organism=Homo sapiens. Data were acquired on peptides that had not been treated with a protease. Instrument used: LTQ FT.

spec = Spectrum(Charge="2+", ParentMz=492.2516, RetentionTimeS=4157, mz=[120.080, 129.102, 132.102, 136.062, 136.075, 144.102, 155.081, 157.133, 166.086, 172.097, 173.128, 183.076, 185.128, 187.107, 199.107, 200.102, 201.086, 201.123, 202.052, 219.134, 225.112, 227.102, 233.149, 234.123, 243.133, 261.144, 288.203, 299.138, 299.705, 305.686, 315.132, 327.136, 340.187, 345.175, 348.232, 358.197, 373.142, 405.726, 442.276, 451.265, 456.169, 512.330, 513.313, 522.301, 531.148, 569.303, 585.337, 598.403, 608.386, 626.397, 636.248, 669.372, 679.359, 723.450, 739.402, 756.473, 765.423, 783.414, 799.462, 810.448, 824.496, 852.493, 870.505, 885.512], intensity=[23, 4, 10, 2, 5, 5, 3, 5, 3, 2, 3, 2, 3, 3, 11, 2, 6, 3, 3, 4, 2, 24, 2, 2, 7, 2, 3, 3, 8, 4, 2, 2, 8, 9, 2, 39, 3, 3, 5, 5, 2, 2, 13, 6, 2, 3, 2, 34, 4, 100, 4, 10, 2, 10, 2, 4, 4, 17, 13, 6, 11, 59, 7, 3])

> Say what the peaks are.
{"132.10": "y1 +L", "288.20": "y2 +R", "451.27": "y3 +Y", "522.30": "y4 +A", "669.37": "y5 +F", "783.41": "y6 +N", "201.09": "b2 +AE", "315.13": "b3 +N", "183.08": "b2-H2O", "120.08": "imm. F", "136.08": "imm. Y"}

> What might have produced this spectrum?
AENFAYRL
Reliability: firm, 98%
Runners-up: none close

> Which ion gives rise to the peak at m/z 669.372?
m/z 669.372 corresponds to y5, i.e. the last 5 residues (FAYRL), charge 1+.

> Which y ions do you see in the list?
y1, y2, y3, y4, y5 and y6.